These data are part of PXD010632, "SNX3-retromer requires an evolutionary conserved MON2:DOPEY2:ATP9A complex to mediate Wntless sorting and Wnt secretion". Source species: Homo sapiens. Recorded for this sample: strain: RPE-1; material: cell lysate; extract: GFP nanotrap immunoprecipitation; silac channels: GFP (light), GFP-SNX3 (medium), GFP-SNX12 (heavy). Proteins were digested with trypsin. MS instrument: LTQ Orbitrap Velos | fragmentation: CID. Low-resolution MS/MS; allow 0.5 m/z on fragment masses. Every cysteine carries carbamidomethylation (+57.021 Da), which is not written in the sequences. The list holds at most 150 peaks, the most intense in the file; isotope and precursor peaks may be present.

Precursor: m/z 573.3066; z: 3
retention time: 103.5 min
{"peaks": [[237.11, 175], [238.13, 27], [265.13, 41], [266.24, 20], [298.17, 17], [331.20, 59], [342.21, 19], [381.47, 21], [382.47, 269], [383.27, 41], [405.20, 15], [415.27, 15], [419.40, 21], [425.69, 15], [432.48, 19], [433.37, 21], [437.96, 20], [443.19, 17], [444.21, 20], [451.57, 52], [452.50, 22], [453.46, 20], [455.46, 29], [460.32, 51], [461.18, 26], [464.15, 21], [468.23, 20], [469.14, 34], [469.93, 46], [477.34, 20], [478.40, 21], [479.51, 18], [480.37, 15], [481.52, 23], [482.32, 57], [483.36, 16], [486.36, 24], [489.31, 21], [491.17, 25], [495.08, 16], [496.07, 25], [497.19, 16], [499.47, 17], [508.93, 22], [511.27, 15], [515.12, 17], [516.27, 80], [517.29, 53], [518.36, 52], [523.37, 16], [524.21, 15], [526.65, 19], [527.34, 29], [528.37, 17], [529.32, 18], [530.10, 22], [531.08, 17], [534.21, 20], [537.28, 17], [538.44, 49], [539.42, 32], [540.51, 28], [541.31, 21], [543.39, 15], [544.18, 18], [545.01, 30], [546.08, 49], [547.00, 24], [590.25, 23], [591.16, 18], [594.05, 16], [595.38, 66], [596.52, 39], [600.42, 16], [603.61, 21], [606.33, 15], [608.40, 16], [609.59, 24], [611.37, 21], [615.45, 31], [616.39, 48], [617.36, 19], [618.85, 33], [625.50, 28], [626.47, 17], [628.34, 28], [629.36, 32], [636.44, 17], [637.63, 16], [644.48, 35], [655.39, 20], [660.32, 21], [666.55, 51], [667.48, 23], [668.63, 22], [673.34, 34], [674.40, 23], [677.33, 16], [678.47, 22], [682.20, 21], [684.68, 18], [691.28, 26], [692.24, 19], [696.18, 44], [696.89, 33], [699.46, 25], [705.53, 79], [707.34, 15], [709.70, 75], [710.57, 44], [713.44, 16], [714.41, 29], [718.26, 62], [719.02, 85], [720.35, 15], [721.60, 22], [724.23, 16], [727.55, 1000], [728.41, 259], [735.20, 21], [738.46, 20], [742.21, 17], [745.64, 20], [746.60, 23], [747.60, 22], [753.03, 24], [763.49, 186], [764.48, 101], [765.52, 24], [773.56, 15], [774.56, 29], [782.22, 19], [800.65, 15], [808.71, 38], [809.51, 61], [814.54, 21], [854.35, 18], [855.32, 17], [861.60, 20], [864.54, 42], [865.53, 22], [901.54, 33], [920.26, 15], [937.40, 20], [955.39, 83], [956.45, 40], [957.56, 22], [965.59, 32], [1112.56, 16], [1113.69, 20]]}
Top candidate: TYGFHFTTPALVVEK[+8.0142]
Confidence: high
Runners-up: none in contention
Mods: a heavy SILAC label on K15; Formula: C76[13C]6H120N16[15N]2O22; Monoisotopic mass: 1716.8967 Da; Explained intensity: 36%; Source protein: Cytoplasmic dynein 1 light intermediate chain 2 (DYNC1LI2, O43237); Protein's organism: Homo sapiens; Neutral mass: 1716.898 Da; Order not shown by the fragments: T1-Y2, G3-F6, P9-A10, V12-K15
What each peak is:
  727.55 y13++
  382.47 y7++
  763.49 y7
  237.11 a2
  764.48 y7 iso1
  955.39 b8
  595.38 y5
  482.32 y4
  864.54 y8
  265.13 b2
  956.45 b8 iso1
  965.59 y9
  865.53 y8 iso1
  483.36 y4 iso1